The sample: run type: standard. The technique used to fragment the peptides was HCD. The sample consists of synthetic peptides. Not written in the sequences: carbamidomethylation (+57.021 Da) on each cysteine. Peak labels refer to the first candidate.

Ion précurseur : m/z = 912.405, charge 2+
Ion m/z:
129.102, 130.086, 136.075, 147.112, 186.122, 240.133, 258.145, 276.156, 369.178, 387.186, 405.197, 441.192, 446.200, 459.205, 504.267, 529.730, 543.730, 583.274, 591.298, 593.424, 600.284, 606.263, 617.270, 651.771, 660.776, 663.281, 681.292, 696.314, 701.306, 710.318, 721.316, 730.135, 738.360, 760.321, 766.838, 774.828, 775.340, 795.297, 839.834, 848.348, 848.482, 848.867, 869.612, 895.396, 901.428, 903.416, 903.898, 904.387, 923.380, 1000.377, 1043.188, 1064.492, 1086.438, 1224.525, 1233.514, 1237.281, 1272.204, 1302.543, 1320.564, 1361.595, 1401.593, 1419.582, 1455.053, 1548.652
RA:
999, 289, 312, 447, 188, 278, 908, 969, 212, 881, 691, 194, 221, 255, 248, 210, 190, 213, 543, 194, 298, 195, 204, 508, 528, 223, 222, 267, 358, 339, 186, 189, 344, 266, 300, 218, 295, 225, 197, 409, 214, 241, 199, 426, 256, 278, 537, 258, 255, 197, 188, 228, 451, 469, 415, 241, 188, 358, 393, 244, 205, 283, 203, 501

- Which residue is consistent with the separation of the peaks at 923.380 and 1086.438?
  A gap of 163.058 fits tyrosine (Y), residue mass 163.063.

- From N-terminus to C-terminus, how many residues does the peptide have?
  It has 14 residues.

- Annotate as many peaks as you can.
  147.112 y1, 276.156 y2, 405.197 y3, 504.267 y4, 591.298 y5, 738.360 y6, 901.428 y7, 1064.492 y8, 1224.525 y9, 1361.595 y10, 681.292 y10(2+), 766.838 y12(2+), 848.348 y13(2+), 600.284 b5, 760.321 b6, 923.380 b7, 1086.438 b8, 543.730 b8(2+), 1233.514 b9, 617.270 b9(2+), 1320.564 b10, 660.776 b10(2+), 710.318 b11(2+), 1548.652 b12, 774.828 b12(2+), 129.102 y1-H2O, 130.086 y1-NH3, 258.145 y2-H2O, 387.186 y3-H2O, 839.834 y13-NH3(2+), 446.200 b4-NH3, 583.274 b5-NH3, 1302.543 b10-H2O, 651.771 b10-H2O(2+), 1401.593 b11-H2O, 701.306 b11-H2O(2+), 903.416 prec-H2O(2+), 903.898 prec-NH3(2+), 136.075 Imm-Y

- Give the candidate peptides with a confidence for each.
  KYGNHCYYFSVEEK
Assignment confidence: high, 99%
Could also be: none

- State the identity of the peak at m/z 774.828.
  At m/z 774.828: b12(2+), corresponding to the first 12 residues (KYGNHCYYFSVE), charge 2+.